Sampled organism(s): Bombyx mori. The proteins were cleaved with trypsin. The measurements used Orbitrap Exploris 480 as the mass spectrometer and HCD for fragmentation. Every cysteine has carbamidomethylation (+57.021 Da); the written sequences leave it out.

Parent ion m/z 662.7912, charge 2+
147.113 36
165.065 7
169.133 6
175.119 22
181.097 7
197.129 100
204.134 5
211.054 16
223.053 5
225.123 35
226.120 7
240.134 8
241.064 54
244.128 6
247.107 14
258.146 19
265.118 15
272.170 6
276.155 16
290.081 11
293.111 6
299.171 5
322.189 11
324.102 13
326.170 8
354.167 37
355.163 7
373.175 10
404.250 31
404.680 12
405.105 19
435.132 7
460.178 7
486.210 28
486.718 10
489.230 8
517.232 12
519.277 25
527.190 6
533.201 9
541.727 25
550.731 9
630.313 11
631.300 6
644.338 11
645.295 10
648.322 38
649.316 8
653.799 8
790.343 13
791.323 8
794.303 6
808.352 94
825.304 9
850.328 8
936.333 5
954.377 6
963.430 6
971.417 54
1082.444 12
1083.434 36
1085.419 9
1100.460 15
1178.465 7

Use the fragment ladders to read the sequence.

Precursor at m/z 662.7912 and 2+, hence neutral mass 1323.568 Da.

Reading the y ions from the C-terminus, with water plus a proton (19.018) as the start:
y1 147.113: +128.095 = K
y2 276.155: +129.042 = E
y3 404.250: +128.095 = K
y4 519.277: +115.027 = D
y5 648.322: +129.045 = E
y6 808.352: +160.030 = C(+57.02)
y7 971.417: +163.065 = Y
y8 1100.460: +129.043 = E
Difference between MH+ and the last y ion: 224.12 = unidentified residues

Reading the b ions from the N-terminus, with a proton (1.007) as the start:
b ion 225.123: +224.116 = unidentified residues
b ion 354.167: +129.044 = E
b ion 517.232: +163.065 = Y
b ion 1178.465: +661.233 = unidentified residues
End of the b ladder to MH+ - H2O: 128.10 = K

Sequence with mass gaps: [224.116 Da]EYCEDKEK.

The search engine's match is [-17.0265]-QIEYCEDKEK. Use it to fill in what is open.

[-17.0265]-QI weighs 224.116, for the gap of 224.116.
Calculated mass 1323.565 Da; observed 1323.568 Da.

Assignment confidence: firm, 99%
Peak identities:
| m/z | ion |
|---|---|
| 147.113 | y1 |
| 276.155 | y2 |
| 404.250 | y3 |
| 519.277 | y4 |
| 648.322 | y5 |
| 808.352 | y6 |
| 404.680 | y6^2 |
| 971.417 | y7 |
| 486.210 | y7^2 |
| 1100.460 | y8 |
| 550.731 | y8^2 |
| 225.123 | b2 |
| 354.167 | b3 |
| 517.232 | b4 |
| 1178.465 | b9 |
| 258.146 | y2-18 |
| 630.313 | y5-18 |
| 631.300 | y5-17 |
| 790.343 | y6-18 |
| 791.323 | y6-17 |
| 1082.444 | y8-18 |
| 1083.434 | y8-17 |
| 541.727 | y8-18^2 |
| 197.129 | a2 |
| 326.170 | a3 |
| 244.128 | DK internal |
| 265.118 | EY-28 internal |
| 290.081 | CE internal |
| 293.111 | EY internal |
| 324.102 | YC internal |
| 355.163 | EDK-18 internal |
| 373.175 | EDK internal |
| 405.105 | CED internal |
| 533.201 | CEDK internal |